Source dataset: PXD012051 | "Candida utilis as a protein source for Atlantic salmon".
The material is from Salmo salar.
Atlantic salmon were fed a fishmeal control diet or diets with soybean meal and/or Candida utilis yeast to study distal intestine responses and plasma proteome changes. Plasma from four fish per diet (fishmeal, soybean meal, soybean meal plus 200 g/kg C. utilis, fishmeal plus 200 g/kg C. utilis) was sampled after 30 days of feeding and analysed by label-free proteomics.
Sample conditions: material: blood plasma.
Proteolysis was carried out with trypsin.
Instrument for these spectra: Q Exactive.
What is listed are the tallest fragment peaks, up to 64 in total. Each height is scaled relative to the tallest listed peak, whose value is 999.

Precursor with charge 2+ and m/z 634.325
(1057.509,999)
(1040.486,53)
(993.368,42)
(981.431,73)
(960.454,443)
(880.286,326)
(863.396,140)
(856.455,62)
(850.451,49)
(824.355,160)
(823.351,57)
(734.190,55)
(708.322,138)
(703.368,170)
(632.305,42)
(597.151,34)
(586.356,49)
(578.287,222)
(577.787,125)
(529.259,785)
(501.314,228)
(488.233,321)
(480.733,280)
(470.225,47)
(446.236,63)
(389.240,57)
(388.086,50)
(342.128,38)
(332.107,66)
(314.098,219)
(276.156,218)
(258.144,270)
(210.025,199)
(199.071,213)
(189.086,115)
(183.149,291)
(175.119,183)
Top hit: LPPPC[Carbamidomethyl]SDNIVR, very strong
Elemental formula: C54H90N16O17S; Calculated mass: 1266.6391 Da; Share of listed intensity explained: 54%; Backbone bonds with an ion: 7 of 10
Explained peaks: y9 = 1057.509 | y9^2+ = 529.259 | y8 = 960.454 | a2 = 183.149 | y8^2+ = 480.733 | y4 = 501.314 | y1 = 175.119 | y6 = 703.368 | y7 = 863.396 | y10^2+ = 577.787 | y9-NH3 = 1040.486